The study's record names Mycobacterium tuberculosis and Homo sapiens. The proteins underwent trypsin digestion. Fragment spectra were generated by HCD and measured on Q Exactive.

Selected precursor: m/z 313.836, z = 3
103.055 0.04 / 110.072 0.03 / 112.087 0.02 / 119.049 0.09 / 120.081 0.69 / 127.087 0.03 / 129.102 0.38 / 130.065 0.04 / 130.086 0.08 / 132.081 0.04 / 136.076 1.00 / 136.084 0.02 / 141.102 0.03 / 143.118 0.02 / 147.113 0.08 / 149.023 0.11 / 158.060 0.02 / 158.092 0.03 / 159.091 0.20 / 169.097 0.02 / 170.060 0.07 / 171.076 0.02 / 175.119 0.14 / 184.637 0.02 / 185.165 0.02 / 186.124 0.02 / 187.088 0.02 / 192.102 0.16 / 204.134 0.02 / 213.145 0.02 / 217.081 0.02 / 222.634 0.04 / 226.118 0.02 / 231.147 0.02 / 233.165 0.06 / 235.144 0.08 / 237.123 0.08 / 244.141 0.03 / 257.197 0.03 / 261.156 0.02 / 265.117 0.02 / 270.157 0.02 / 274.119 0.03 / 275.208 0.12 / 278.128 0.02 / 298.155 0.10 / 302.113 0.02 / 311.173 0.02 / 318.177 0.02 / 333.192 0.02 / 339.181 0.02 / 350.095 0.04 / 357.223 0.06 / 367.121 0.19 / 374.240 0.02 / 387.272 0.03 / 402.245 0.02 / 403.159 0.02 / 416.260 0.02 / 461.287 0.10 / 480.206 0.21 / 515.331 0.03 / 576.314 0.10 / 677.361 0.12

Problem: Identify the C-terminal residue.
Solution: K, that is, lysine.

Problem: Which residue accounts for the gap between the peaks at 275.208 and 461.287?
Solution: The step is 186.079; tryptophan (W) has residue mass 186.079 and matches it.

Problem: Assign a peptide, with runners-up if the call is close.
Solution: {"VYTDWKK": "secure"}

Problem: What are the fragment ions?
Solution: 147.11 -> y1 +K; 275.21 -> y2 +K; 461.29 -> y3 +W; 231.15 -> y3++; 576.31 -> y4 +D; 677.36 -> y5 +T; 339.18 -> y5++; 129.10 -> y1-H2O; 130.09 -> y1-NH3; 257.20 -> y2-H2O; 222.63 -> y3-NH3++; 235.14 -> a2; 403.16 -> internal-TDW; 136.08 -> immonium Y; 159.09 -> immonium W